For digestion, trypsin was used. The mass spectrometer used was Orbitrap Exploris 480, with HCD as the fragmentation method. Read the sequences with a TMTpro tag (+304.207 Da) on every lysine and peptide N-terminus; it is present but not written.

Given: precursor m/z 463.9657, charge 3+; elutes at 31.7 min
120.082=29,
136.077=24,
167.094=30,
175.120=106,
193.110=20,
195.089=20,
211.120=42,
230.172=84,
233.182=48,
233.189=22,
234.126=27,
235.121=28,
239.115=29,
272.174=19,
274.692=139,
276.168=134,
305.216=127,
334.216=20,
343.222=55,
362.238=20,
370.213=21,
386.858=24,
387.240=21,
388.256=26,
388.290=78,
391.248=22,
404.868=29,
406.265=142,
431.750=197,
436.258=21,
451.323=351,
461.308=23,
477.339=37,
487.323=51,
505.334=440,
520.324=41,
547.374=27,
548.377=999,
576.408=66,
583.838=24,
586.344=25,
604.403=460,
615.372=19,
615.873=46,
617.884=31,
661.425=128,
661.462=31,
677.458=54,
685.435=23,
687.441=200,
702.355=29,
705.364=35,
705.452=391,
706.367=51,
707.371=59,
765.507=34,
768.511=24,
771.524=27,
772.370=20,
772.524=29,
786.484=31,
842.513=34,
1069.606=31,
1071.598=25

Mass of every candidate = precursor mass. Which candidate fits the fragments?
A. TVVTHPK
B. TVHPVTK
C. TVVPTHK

Answer: A

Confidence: confident, 99%
Interpreted peaks: {"y1": 451.323, "y2": 548.377, "y2 2+": 274.692, "y3": 685.435, "y3 2+": 343.222, "y4": 786.484, "b1": 406.265, "b2": 505.334, "b3": 604.403, "b4": 705.452, "b5": 842.513, "b2-H2O": 487.323, "b4-H2O": 687.441, "a2": 477.339, "a3": 576.408, "a4": 677.458, "internal TH-CO": 211.120, "internal HP": 235.121, "internal TH": 239.115, "intact tag": 305.216}